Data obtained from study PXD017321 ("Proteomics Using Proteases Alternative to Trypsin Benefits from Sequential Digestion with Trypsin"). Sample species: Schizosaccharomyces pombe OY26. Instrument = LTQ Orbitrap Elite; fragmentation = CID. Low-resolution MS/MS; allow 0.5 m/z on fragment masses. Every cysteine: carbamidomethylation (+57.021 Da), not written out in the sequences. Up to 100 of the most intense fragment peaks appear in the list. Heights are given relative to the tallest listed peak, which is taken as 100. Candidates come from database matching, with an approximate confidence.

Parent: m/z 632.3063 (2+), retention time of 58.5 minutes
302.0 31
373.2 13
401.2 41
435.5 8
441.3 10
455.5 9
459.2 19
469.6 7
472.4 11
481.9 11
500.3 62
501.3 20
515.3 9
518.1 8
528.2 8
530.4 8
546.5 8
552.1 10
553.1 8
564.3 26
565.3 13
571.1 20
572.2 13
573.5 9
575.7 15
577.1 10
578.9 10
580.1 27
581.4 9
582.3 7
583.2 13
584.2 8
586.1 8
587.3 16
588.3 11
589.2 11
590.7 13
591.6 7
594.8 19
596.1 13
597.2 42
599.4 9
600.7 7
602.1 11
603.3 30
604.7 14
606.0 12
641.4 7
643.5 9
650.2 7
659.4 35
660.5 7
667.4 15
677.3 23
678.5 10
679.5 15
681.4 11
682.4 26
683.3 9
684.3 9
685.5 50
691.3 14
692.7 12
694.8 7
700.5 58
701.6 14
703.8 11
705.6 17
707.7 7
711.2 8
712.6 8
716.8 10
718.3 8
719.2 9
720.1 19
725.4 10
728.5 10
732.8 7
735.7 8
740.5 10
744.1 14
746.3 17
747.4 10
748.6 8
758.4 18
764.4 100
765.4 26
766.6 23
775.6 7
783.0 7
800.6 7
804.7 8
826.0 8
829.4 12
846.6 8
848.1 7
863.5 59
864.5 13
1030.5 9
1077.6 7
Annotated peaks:
- y5, 564.3
- y6, 677.3
- y7, 764.4
- y8, 863.5
- y10, 1077.6
- b3, 302.0
- b4, 401.2
- b5, 500.3
- b6, 587.3
- b8, 829.4
- b10, 1030.5
- b7-H2O, 682.4
- a4, 373.2
- b5 isotope, 501.3
- y6 isotope, 678.5
- b7-H2O isotope, 683.3
- y7 isotope, 765.4
- y8 isotope, 864.5
Interpretation: DADVVSIENSKS
Reliability: high, 99%
Not ruled out: none in contention
Mods: none
Chemical formula: C51H86N14O23
Calculated monoisotopic mass: 1262.5990 Da
Species: Schizosaccharomyces pombe
Precursor neutral mass: 1262.598 Da